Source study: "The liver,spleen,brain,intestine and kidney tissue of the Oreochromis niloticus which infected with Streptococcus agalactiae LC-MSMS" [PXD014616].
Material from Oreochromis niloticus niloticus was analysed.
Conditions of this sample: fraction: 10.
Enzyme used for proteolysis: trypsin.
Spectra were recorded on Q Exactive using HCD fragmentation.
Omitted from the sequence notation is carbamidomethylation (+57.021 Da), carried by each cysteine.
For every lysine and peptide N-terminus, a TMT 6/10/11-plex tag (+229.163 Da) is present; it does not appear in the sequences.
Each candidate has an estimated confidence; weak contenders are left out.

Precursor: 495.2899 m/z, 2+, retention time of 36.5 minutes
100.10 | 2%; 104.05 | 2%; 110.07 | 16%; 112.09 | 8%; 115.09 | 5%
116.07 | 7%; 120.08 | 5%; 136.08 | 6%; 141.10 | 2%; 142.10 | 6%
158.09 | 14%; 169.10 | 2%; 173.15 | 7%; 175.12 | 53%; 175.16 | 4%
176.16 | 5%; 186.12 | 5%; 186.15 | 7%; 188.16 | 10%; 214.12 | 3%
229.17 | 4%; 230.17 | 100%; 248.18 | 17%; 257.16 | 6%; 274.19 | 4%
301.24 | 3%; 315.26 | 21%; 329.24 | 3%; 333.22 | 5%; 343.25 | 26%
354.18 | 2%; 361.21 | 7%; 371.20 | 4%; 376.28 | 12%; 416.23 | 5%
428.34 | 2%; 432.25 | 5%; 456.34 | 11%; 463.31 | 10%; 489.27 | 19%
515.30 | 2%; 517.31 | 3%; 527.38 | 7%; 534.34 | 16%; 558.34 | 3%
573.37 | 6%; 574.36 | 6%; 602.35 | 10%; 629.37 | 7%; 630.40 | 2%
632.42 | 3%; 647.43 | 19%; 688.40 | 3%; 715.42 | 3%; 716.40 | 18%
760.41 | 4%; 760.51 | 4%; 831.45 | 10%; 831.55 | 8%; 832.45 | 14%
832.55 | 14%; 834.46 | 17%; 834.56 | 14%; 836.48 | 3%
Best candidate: MAGINVR
Estimated confidence: 99%
Modified residues: only the fixed ones; Monoisotopic mass: 988.5691 Da; Precursor mass error: -3.9 ppm; Bond coverage: 6 of 6; Protein: T-complex protein 1 subunit delta (CCT4, I3ITU6); Measured neutral mass: 988.565 Da; Order not shown by the fragments: none
Assigned peaks: Imm-M = 104.05 | Imm-R-NH3 = 112.09 | y1-NH3 = 158.09 | y1 = 175.12 | whole tag = 230.17 | y2-NH3 = 257.16 | y2 = 274.19 | a1 = 333.22 | b1 = 361.21 | y3-NH3 = 371.20 | b2 = 432.25 | b3 = 489.27 | y5 = 558.34 | a4 = 574.36 | b4 = 602.35 | y6 = 629.37 | a5 = 688.40 | b5 = 716.40